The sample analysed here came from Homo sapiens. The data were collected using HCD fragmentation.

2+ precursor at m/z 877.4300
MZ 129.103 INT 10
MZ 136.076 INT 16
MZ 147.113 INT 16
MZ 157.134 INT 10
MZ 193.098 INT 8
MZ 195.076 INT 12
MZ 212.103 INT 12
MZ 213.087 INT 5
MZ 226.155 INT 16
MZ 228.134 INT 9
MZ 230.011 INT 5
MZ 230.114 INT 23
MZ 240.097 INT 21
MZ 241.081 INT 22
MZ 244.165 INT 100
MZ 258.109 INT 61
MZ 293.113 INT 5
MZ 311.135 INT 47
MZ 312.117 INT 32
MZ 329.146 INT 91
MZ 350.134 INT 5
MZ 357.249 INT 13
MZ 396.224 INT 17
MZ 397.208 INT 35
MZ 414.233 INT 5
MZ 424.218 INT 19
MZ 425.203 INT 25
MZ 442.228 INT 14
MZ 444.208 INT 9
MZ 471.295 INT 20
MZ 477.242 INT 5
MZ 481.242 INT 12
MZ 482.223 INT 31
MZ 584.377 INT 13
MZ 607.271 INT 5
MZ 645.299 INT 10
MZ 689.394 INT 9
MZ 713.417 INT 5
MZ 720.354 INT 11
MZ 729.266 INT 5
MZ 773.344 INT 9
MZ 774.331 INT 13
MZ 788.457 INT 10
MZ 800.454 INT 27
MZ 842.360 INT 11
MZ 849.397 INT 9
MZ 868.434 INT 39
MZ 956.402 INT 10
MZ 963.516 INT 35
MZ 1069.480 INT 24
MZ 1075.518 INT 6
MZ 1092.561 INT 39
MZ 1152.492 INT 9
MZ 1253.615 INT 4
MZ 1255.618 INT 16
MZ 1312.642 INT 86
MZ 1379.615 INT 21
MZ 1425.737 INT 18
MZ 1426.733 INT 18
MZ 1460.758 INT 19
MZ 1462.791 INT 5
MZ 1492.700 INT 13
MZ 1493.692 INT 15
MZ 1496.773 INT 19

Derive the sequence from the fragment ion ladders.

The precursor at m/z 877.4300, charge 2+, has a neutral mass of 1752.845 Da.

For the y series, read from the C-terminus and start from water plus a proton (19.018):
y1 147.113: +128.095 = K
y2 244.165: +97.052 = P
y3 357.249: +113.084 = L/I
y4 471.295: +114.046 = N
y5 584.377: +113.082 = L/I
y6 713.417: +129.040 = E
y7 800.454: +87.037 = S
y8 963.516: +163.062 = Y
y9 1092.561: +129.045 = E
y10 1255.618: +163.057 = Y
y11 1312.642: +57.024 = G
y12 1425.737: +113.095 = L/I
y13 1496.773: +71.036 = A
MH+ minus the last y ion: 257.08 = maybe C(+57.02) + P; order not shown

Reading the b ions from the N-terminus, with a proton (1.007) as the start:
b2 258.109: +257.102 = maybe A + W, or C(+57.02) + P, or E + Q; order not shown
b3 329.146: +71.037 = A
b4 442.228: +113.082 = L/I

These singly charged ions give only part of the sequence: [257.102 Da]ALGYEYSELNLPK. I and L are not distinguished.

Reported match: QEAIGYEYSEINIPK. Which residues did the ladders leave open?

- QE: calculated 257.101, observed 257.102
Its calculated mass is 1752.857 Da, and the precursor gives 1752.845.

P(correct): 90%
Peak assignments: 244.165 is y2, 329.146 is b3, 1312.642 is y11, 258.109 is b2, 311.135 is b3-H2O, 1092.561 is y9, 868.434 is precursor-H2O^2+, 963.516 is y8, 312.117 is b3-NH3, 482.223 is b5-NH3, 800.454 is y7, 425.203 is b4-NH3, 230.114 is a2, 241.081 is b2-NH3, 240.097 is b2-H2O, 1379.615 is b12-H2O, 471.295 is y4, 1496.773 is y13, 424.218 is b4-H2O, 1426.733 is y12 isotope, 1425.737 is y12, 147.113 is y1, 1255.618 is y10, 136.076 is Y immonium, 226.155 is y2-H2O, 1493.692 is b13-NH3, 442.228 is b4, 774.331 is b7-NH3, 584.377 is y5, 357.249 is y3, 1492.700 is b13-H2O, 481.242 is b5-H2O, 645.299 is b6-NH3, 129.103 is y1-H2O, 228.134 is internal IN, 1152.492 is b10-H2O, 444.208 is internal SEIN, 773.344 is b7-H2O, 1075.518 is y9-NH3, 350.134 is internal GYE, 713.417 is y6, 414.233 is a4, 293.113 is internal YE